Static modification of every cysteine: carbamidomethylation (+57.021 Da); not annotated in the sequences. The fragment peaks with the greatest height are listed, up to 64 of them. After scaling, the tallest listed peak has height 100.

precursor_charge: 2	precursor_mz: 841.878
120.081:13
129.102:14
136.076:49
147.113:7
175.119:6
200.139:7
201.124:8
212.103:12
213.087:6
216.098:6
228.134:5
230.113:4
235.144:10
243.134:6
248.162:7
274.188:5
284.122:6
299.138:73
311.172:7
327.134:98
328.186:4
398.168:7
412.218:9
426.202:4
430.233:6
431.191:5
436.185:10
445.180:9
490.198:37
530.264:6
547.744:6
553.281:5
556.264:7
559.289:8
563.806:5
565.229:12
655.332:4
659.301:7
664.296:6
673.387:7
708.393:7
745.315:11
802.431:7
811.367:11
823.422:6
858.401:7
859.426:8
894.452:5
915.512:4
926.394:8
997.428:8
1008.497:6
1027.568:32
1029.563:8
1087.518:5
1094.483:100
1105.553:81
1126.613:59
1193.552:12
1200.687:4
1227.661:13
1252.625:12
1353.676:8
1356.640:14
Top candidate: YYYVPADFVECEK
Assignment confidence: confident
Molecular formula: C79H107N15O24S
Monoisotopic mass: 1681.7334 Da
Explained intensity: 52%
Bond coverage: 10 of 12
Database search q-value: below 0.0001
Source protein: Phosphorylase b kinase regulatory subunit beta (Phkb, Q7TSH2)
Location: 401-413
Peak assignments: 120.081 imm. F; 129.102 y1-H2O; 136.076 imm. Y; 147.113 y1; 284.122 internal-PAD; 299.138 a2; 327.134 b2; 426.202 internal-YYV; 431.191 internal-PADF; 436.185 y3; 490.198 b3; 530.264 internal-PADFV; 547.744 y9 2+; 565.229 y4; 659.301 internal-PADFVE; 664.296 y5; 811.367 y6; 926.394 y7; 997.428 y8; 1094.483 y9; 1193.552 y10
Probably mixed in: LSQTFPNADFAEITK (2+), giving 201.124 b2; 248.162 y2; 430.233 b4; 708.393 y6; 823.422 y7; 859.426 b8; 894.452 y8; 1008.497 y9; 1105.553 y10; 1252.625 y11; 1353.676 y12

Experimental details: Sample from Mus musculus. Protease: trypsin. Acquired on Q Exactive HF with HCD.